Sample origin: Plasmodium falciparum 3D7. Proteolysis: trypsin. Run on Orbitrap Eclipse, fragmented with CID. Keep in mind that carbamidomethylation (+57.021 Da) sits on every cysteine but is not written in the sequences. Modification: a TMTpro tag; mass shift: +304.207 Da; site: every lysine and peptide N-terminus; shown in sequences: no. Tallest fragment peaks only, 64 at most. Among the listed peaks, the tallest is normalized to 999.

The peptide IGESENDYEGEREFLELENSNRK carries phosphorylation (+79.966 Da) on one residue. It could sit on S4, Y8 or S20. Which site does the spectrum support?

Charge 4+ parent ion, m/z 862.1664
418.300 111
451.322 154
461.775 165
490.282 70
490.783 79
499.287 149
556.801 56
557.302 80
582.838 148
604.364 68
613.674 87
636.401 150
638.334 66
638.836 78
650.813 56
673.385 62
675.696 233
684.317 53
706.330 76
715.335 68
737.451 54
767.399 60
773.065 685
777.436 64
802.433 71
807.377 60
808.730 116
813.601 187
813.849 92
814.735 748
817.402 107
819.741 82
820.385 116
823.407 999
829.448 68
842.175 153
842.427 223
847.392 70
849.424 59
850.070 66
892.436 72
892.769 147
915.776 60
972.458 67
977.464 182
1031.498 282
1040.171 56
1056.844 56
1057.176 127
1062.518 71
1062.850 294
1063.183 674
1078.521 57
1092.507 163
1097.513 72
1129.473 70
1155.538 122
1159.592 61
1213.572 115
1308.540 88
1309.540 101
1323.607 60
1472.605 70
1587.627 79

The modified residue is S4: IGES[+79.9663]ENDYEGEREFLELENSNRK. S4 fits y16(3+) at 773.065, y19(3+) at 892.436 and b7 at 1129.473; the alternative, Y8, fails to. When tested against y5(2+) at 461.775, y14(3+) at 675.696 and y16(3+) at 773.065, the placement at S4 holds and the placement at S20 does not.

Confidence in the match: 99%
Fragment ions: 418.300 -> b1, 451.322 -> y1, 461.775 -> y5(2+), 582.838 -> y7(2+), 604.364 -> b3, 613.674 -> y12(3+), 673.385 -> b4-H3PO4, 675.696 -> y14(3+), 773.065 -> y16(3+), 777.436 -> y10(2+), 802.433 -> b5-H3PO4, 849.424 -> y18(3+), 892.436 -> y19(3+), 892.769 -> y19(3+) isotope, 1031.498 -> b7-H3PO4, 1092.507 -> b16-H3PO4(2+), 1129.473 -> b7, 1213.572 -> b18-H3PO4(2+), 1323.607 -> b9-H3PO4